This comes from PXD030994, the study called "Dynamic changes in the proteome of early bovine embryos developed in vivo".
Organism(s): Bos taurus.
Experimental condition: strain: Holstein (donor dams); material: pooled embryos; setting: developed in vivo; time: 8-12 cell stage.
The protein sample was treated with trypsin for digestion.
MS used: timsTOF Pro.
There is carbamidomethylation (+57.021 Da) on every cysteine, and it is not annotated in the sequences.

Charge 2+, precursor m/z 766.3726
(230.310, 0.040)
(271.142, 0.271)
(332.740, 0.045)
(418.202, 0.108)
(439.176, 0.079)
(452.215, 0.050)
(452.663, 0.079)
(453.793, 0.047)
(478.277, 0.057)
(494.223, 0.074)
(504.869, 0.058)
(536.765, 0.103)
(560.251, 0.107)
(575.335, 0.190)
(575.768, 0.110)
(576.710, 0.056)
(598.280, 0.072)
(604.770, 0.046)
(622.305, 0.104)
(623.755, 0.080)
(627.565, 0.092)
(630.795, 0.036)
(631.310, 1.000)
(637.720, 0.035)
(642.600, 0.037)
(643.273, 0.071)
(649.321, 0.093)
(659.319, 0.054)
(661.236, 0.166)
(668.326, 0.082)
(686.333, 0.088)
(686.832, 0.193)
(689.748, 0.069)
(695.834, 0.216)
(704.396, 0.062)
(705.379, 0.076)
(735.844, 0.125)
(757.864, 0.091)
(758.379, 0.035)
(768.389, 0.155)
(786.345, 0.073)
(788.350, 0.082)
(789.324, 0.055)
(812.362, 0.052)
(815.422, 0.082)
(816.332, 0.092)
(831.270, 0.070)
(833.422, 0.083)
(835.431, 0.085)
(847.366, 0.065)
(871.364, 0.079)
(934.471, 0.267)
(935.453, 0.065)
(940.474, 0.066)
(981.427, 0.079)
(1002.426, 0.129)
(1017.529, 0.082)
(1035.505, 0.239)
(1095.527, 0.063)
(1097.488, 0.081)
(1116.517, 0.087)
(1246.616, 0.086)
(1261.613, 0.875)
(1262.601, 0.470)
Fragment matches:
* 575.335 = y5
* 833.422 = y7 +EE
* 934.471 = y8 +T
* 1035.505 = y9 +T
* 1261.613 = y11 +PE
* 631.310 = y11++
* 271.142 = b3 +AAQ
* 598.280 = b6 +PET
* 815.422 = y7-H2O
* 622.305 = y11-H2O++
* 686.333 = y12-H2O++
* 686.832 = y12-NH3++
* 757.864 = p-NH3++
Suggested sequence: AAQPETTEEVTDLK, probability 0.90
Measured neutral mass: 1530.731 Da